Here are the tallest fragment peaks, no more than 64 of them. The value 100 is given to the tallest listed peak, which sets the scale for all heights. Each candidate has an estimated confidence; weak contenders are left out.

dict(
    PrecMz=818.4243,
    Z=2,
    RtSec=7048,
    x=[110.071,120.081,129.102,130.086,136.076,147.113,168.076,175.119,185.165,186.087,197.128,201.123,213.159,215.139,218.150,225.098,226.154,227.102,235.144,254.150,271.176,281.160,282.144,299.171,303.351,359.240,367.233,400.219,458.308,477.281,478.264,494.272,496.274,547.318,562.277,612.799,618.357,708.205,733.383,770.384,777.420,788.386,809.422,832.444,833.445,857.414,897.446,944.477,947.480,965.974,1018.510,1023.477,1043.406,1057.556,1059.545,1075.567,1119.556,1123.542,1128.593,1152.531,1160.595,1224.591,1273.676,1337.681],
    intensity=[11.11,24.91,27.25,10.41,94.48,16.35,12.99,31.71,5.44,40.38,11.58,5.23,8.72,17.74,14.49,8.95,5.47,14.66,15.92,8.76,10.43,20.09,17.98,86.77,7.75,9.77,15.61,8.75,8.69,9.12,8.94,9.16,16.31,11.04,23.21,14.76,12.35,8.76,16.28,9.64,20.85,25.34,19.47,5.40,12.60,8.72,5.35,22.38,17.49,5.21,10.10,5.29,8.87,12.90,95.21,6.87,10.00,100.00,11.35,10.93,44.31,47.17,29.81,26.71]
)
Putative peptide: QGIITPEM[Oxidation]EYVAIR
Estimated confidence: confident, 99%
Next best: -
Modified residues: oxidation on M8; Precursor error: +0.2 ppm; Intensity explained: 65%; Backbone bonds with an ion: 8 of 13; Observed mass: 1634.834 Da
What each peak is: immonium Y (136.076), b2-18 (168.076), y1 (175.119), b2 (186.087), internal-IT-18 (197.128), internal-IT (215.139), internal-PE (227.102), a3 (271.176), b3-18 (281.160), b3-17 (282.144), b3 (299.171), y3 (359.240), y4 (458.308), b5-17 (496.274), y9(2+) (562.277), y10(2+) (612.799), y6-17 (733.383), parent-18(2+) (809.422), y7-64 (833.445), y7 (897.446), y9-64 (1059.545), y9 (1123.542), y10-64 (1160.595), y10 (1224.591), y11-64 (1273.676), y11 (1337.681)

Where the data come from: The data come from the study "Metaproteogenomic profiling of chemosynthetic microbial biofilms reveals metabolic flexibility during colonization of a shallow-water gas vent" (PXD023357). Sample details: organism: microbial mat metagenome (Epsilon- and Gammaproteobacteria); material: filamentous microbial biofilm; setting: shallow-water marine gas vent, about 3 m depth; extract: total protein, Laemmli buffer and urea, in-gel trypsin digest; method: label-free nanoLC-MS/MS, C18, Q Exactive HF, data-dependent acquisition. Protein digestion was performed with trypsin.